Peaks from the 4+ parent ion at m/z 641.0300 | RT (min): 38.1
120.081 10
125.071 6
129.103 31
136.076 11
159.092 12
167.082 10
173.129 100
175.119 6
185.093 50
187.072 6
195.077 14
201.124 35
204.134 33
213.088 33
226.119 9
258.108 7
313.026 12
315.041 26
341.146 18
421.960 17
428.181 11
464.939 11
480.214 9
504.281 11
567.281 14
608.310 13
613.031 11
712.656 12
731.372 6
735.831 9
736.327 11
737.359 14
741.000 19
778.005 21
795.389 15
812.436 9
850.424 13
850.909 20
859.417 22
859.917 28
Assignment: DPQSGEWYKFNDEDIEKM[Oxidation]EGK
Match confidence: 0.90
Theoretical neutral mass: 2560.1064 Da; Error: -6.0 ppm; Order taken from the database: D1-P2, G5-K9, F10-D14, M18-E19, G20-K21
Fragment annotation: imm(F) at 120.08 | y1-H2O at 129.10 | imm(Y) at 136.08 | imm(W) at 159.09 | a2 at 185.09 | b2-H2O at 195.08 | y2 at 204.13 | b2 at 213.09 | b3 at 341.15 | b4 at 428.18 | y4 at 480.21 | y5 at 608.31 | y12++ at 735.83 | y12++ iso1 at 736.33 | y6 at 737.36 | y18+++ at 741.00 | y7 at 850.42

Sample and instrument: organism=Homo sapiens. The protease used was trypsin. These are HCD spectra.